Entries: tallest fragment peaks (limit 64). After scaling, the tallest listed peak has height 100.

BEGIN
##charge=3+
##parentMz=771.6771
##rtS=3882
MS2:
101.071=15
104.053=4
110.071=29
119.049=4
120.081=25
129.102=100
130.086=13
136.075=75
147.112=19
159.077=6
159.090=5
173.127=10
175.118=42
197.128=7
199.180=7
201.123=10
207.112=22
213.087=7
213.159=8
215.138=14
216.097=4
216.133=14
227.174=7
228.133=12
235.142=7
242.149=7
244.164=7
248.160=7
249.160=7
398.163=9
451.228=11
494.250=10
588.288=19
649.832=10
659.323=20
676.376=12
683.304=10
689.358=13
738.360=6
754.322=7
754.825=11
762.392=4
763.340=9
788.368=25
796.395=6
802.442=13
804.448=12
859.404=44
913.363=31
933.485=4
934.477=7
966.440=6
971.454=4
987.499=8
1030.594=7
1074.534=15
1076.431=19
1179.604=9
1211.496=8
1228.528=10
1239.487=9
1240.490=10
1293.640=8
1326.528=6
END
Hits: {"SFEDRYDYYSKAEAHFER": "99%"}
PTMs: none | Formula: C104H141N27O34 | Calculated monoisotopic mass: 2312.0134 Da | Precursor error: -1.7 ppm | Bonds covered: 10 of 17 | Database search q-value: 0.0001 | From protein: Protein LEG1 homolog (LEG1, Q6P5S2) | Protein's organism: Homo sapiens | Neutral mass: 2312.009 Da | Order not shown by the fragments: S1-D7, F16-E17
Fragment annotation: [(110.071, "imm H"), (120.081, "imm F"), (136.075, "imm Y"), (175.118, "y1+"), (207.112, "a2+"), (216.133, "SK internal"), (451.228, "y3+"), (494.250, "y8++"), (588.288, "y4+"), (659.323, "y5+"), (754.322, "b12-H2O++"), (754.825, "b12-NH3++"), (763.340, "b12++"), (788.368, "y6+"), (859.404, "y7+"), (913.363, "b7+"), (966.440, "y15-H2O++"), (987.499, "y8+"), (1074.534, "y9+"), (1076.431, "b8+"), (1211.496, "a9+"), (1239.487, "b9+"), (1240.490, "b9+ isotope"), (1326.528, "b10+")]

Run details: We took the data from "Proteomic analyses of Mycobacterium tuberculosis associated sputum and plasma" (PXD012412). Species in the dataset: Mycobacterium tuberculosis and Homo sapiens. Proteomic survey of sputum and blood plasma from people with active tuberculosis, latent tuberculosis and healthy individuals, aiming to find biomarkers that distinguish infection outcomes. Conditions of this sample: extract: FASP tryptic digest. Digestion of the proteins employed trypsin. Instrument = Q Exactive; fragmentation = HCD.